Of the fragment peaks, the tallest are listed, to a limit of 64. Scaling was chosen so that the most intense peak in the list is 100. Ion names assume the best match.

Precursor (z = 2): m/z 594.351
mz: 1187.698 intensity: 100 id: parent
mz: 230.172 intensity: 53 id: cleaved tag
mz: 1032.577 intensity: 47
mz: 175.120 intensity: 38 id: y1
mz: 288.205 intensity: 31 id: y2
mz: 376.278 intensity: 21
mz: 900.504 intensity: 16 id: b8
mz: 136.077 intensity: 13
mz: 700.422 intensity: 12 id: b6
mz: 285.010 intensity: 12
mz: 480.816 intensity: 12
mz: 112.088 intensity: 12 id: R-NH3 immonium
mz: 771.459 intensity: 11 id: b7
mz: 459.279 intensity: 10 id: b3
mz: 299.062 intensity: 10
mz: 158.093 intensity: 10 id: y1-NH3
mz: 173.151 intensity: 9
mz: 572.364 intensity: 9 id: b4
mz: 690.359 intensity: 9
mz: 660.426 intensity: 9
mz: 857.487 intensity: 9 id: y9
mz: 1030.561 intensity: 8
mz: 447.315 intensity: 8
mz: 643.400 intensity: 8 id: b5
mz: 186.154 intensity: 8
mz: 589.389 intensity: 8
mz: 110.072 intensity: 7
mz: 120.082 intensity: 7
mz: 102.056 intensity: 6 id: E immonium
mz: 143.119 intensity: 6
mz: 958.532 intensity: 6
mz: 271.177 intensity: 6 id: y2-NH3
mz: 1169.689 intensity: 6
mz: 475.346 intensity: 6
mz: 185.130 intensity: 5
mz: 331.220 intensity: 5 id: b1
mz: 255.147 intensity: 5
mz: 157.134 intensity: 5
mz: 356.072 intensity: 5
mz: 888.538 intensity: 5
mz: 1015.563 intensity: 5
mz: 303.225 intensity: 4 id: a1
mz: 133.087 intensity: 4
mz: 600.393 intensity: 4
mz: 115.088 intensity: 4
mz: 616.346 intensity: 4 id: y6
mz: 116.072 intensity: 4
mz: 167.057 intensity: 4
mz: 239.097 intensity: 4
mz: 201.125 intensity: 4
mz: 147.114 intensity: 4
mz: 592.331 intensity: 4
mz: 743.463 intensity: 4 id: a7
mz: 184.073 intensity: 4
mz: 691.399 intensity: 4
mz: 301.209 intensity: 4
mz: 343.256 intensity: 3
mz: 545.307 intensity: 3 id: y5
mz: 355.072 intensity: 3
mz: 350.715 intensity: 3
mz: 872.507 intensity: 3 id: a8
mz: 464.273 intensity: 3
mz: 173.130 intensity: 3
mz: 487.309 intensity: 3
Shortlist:
1. [TMT6plex]-TGALAGAELR (prob. 99%)
Mods: a TMT 6/10/11-plex tag on the N-terminus; Elemental formula: C48[13C]4H91N14[15N]O16; Explained intensity: 54%; Precursor neutral mass: 1186.687 Da; Order not shown by the fragments: G2-A3

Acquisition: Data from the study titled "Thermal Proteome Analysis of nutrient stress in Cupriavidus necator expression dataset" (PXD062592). The sample was sourced from Cupriavidus necator H16. Sample details: strain: H16; material: cells. Digestion was done with trypsin. Run on Q Exactive. Peaks come from MaxQuant's processed lists, in which most multiply charged fragments are given as 1+.